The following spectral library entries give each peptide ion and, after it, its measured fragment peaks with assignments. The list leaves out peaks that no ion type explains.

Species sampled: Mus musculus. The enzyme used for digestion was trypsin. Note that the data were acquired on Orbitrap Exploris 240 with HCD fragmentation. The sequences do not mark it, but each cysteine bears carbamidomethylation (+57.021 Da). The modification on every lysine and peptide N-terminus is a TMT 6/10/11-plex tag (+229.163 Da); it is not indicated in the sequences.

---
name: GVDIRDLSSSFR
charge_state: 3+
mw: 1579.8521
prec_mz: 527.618
productMz: [112.09, 120.08, 158.09, 175.12, 201.12, 207.11, 230.17, 235.10, 270.19, 287.19, 305.16, 322.18, 358.26, 385.21, 386.25, 392.19, 409.21, 443.25, 475.73, 484.24, 496.24, 501.28, 531.78, 532.27, 540.78, 543.30, 583.27, 586.82, 614.36, 621.33, 630.33, 696.36, 793.37, 811.38, 868.46, 950.45]
rel_int: [0.08, 0.30, 0.08, 0.26, 0.05, 0.04, 0.08, 0.03, 0.02, 0.08, 0.08, 0.03, 0.08, 0.04, 0.11, 0.03, 0.04, 0.07, 0.04, 0.05, 0.06, 0.98, 0.06, 0.03, 1.00, 0.03, 0.21, 0.04, 0.05, 0.04, 0.03, 0.22, 0.04, 0.28, 0.09, 0.14]
annotation: ["imm. R-NH3", "imm. F", "y1-NH3", "y1", "int. LS", "int. SF-CO", "whole tag", "int. SF", "int. IR", "b1", "y2-NH3", "y2", "a2", "int. DIR", "b2", "y3-NH3", "y3", "b6++", "y8-NH3++", "y8++", "y4", "b3", "y9-H2O++", "y9-NH3++", "y9++", "b8++", "y5", "b9++", "b4", "b10-H2O++", "b10++", "y6", "y7-H2O", "y7", "b6-NH3", "y8-NH3"]
Estimated confidence: 99%